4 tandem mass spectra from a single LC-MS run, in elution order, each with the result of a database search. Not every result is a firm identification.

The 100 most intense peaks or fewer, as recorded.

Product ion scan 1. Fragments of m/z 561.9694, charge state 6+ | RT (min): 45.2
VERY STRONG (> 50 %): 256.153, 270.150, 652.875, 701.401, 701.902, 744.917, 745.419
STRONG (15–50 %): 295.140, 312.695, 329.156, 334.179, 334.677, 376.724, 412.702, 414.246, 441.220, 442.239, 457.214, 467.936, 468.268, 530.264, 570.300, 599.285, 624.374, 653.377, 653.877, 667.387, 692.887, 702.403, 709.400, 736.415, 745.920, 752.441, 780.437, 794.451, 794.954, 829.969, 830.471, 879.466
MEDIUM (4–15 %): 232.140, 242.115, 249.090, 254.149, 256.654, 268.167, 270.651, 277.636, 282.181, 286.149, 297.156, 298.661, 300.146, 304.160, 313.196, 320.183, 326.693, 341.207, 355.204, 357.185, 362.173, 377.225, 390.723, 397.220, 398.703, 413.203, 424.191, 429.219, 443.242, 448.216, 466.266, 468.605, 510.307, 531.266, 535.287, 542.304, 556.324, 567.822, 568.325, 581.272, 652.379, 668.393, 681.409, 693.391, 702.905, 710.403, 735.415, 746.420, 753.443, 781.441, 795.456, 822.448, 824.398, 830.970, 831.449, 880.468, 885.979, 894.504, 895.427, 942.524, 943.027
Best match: unassigned
Neutral mass: 3365.773 Da

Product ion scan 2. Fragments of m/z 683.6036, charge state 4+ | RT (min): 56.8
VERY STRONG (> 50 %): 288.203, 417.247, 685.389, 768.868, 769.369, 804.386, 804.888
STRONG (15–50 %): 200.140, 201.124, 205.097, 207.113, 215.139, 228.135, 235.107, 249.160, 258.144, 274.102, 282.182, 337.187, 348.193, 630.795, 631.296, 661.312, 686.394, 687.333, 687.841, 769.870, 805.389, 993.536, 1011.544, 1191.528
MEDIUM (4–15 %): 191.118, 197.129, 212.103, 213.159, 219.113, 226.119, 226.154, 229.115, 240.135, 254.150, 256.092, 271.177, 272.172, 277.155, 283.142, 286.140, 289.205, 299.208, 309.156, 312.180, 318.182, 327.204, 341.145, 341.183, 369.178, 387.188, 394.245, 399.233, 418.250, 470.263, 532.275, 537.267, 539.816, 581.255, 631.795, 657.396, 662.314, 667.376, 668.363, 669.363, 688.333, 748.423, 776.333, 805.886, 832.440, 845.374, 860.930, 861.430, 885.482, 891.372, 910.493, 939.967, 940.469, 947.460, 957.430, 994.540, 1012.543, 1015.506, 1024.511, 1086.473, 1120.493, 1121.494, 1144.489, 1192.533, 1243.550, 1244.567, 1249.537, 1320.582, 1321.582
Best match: GDTIK(cam)LPAGTIAYLVNRDDEDELR
Match confidence: 70%
Other candidates: none found
Neutral mass: 2730.385 Da
Explained peaks:
ion	m/z
internal TI-H2O	197.129
internal AY-CO	207.113
internal LV	213.159
internal TI	215.139
internal PAG	226.119
internal AY	235.107
internal YL-CO	249.160
b3-H2O	256.092
y2-NH3	271.177
b3	274.102
internal YL	277.155
internal LPA	282.182
y2	288.203
y2 13C	289.205
internal IK(cam)	299.208
internal LVN	327.204
internal IAY	348.193
b4-H2O	369.178
b4	387.188
y3-H2O	399.233
y3	417.247
y3 13C	418.250
y4	532.275
y9++	581.255
y10++	630.795
y10++ 13C	631.296
y10++ 13C2	631.795
a6	657.396
y5	661.312
y5 13C	662.314
b6-H2O	667.376
b6-NH3	668.363
b6-NH3 13C	669.363
b6	685.389
b6 13C	686.394
y11++	687.333
y11++ 13C	687.841
y12++	768.868
y12++ 13C	769.369
y12++ 13C2	769.870
y6	776.333
y13++	804.386
y13++ 13C	804.888
y13++ 13C2	805.389
y13++ 13C3	805.886
y14++	860.930
y14++ 13C	861.430
y7	891.372
b9	910.493
y16++	939.967
y16++ 13C	940.469
b10-H2O	993.536
b10-H2O 13C	994.540
b10	1011.544
b10 13C	1012.543
y18-NH3++	1015.506
y9-NH3	1144.489
y10-NH3	1243.550

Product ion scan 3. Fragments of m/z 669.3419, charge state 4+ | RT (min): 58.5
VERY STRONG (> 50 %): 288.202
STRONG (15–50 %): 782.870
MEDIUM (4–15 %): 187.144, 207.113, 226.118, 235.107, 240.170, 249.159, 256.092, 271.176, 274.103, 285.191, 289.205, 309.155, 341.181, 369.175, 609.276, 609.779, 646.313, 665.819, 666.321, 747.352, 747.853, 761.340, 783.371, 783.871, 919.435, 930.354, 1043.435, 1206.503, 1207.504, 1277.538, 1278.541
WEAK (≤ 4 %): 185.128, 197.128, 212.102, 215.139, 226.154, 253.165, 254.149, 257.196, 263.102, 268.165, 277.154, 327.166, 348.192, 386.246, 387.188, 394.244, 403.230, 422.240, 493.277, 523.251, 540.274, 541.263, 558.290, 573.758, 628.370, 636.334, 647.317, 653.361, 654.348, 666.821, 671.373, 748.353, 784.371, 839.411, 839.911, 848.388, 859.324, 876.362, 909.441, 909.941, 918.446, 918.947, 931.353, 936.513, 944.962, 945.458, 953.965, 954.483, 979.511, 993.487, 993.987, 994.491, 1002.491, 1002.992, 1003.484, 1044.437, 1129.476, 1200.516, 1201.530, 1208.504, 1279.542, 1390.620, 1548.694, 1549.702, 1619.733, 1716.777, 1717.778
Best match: not identified
Neutral mass: 2673.338 Da

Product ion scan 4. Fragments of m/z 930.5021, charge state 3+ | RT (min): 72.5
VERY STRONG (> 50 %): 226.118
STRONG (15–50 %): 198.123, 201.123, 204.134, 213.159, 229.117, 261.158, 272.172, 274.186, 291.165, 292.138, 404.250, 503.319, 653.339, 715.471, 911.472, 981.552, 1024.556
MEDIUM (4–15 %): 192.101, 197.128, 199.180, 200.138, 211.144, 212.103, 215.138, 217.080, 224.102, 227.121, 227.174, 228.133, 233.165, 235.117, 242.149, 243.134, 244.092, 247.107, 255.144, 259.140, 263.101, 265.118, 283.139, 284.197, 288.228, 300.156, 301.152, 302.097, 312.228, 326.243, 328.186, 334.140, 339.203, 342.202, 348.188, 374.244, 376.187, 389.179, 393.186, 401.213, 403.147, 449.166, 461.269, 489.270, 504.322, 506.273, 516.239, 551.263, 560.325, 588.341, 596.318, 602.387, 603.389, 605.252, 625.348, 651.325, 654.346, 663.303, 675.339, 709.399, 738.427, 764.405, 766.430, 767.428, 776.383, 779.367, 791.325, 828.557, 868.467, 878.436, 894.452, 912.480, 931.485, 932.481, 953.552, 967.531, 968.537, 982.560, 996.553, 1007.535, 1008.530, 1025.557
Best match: SK(succ)PHTLFLPQYTDADFILVVLSGK
Match confidence: 20%
Other candidates: SK(succ)PHTIFLPQYTDADFILVVLSGK (confidence 20%)
The I/L forms fit the peaks equally well.
Neutral mass: 2788.484 Da
Explained peaks, taking the likeliest candidate:
ion	m/z
y2	204.134
y3	291.165
internal DAD	302.097
internal LVV	312.228
internal ILV	326.243
internal ADF	334.140
internal LPQ	339.203
internal LFL	374.244
internal DFI	376.187
internal PQY	389.179
internal TDAD	403.147
y4	404.250
internal DADF	449.166
internal DFIL	489.270
y5	503.319
y5 13C	504.322
internal PHTLF	596.318
y6	602.387
y6 13C	603.389
internal PQYTD	605.252
internal PHTLFL	709.399
y7	715.471
y8	828.557
b7	911.472
b7 13C	912.480
a8	996.553
b8	1024.556
b8 13C	1025.557

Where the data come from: The peptides come from proteins digested with trypsin. MS/MS fragmentation: HCD.